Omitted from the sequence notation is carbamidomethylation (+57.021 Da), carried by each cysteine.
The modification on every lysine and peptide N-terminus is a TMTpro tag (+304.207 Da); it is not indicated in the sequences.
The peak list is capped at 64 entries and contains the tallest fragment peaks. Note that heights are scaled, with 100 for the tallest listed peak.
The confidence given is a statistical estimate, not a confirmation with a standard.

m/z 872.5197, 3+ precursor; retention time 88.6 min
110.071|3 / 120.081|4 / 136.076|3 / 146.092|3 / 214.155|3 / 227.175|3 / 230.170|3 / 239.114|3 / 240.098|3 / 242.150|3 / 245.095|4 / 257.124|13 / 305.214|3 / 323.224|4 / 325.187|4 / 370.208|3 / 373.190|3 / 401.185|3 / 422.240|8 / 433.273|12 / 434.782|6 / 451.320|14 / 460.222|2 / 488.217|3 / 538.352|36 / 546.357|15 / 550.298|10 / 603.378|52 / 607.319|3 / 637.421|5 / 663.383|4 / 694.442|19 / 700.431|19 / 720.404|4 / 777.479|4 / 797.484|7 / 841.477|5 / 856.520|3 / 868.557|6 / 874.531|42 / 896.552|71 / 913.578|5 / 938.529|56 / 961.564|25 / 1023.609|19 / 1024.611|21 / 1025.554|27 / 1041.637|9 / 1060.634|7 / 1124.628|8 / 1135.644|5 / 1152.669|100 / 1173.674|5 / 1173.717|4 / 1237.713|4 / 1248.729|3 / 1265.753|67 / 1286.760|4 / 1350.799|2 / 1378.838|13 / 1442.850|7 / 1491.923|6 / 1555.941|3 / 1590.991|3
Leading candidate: QLGPPVQQIILVSPM[+15.9949]GVSK
Confidence: near certain
PTMs: oxidation on M15
Precursor error: -0.2 ppm
Source protein: General vesicular transport factor p115 (Uso1, P41542)
Species: Rattus norvegicus
Neutral mass: 2614.537 Da
Residues whose order the peaks leave open: none
Fragment annotation:
110.071|3 = ? / 120.081|4 = ? / 136.076|3 = ? / 146.092|3 = ? / 214.155|3 = internal QI-CO / 227.175|3 = internal II / 230.170|3 = ? / 239.114|3 = ? / 240.098|3 = ? / 242.150|3 = internal QI / 245.095|4 = internal PM[+15.9949] / 257.124|13 = internal QQ / 305.214|3 = tag ion / 323.224|4 = ? / 325.187|4 = internal PVQ / 370.208|3 = internal QQI / 373.190|3 = ? / 401.185|3 = internal PM[+15.9949]GV / 422.240|8 = internal PPVQ / 433.273|12 = b1 / 434.782|6 = ? / 451.320|14 = y1 / 460.222|2 = ? / 488.217|3 = internal PM[+15.9949]GVS / 538.352|36 = y2 / 546.357|15 = b2 / 550.298|10 = internal PPVQQ / 603.378|52 = b3 / 607.319|3 = ? / 637.421|5 = y3 / 663.383|4 = internal PPVQQI / 694.442|19 = y4 / 700.431|19 = b4 / 720.404|4 = ? / 777.479|4 = y5-CH4SO / 797.484|7 = b5 / 841.477|5 = y5 / 856.520|3 = ? / 868.557|6 = a6 / 874.531|42 = y6-CH4SO / 896.552|71 = b6 / 913.578|5 = ? / 938.529|56 = y6 / 961.564|25 = y7-CH4SO / 1023.609|19 = ? / 1024.611|21 = b7 / 1025.554|27 = y7 / 1041.637|9 = ? / 1060.634|7 = y8-CH4SO / 1124.628|8 = y8 / 1135.644|5 = b8-NH3 / 1152.669|100 = b8 / 1173.674|5 = ? / 1173.717|4 = y9-CH4SO / 1237.713|4 = y9 / 1248.729|3 = b9-NH3 / 1265.753|67 = b9 / 1286.760|4 = ? / 1350.799|2 = y10 / 1378.838|13 = b10 / 1442.850|7 = ? / 1491.923|6 = b11 / 1555.941|3 = ? / 1590.991|3 = b12

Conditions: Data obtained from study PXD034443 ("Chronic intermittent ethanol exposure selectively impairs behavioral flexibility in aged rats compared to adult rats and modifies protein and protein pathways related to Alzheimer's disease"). The sample derives from Rattus norvegicus. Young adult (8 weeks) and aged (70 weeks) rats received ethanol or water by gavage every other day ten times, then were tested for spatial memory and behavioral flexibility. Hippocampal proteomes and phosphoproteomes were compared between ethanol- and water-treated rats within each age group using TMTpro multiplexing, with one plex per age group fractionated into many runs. Conditions of this sample: material: hippocampus; time: young adult (8 weeks old at start); tmt mix: ethanol gavage and water gavage rats; fraction: 17. The protein sample was treated with trypsin for digestion. Data were collected on Q Exactive HF.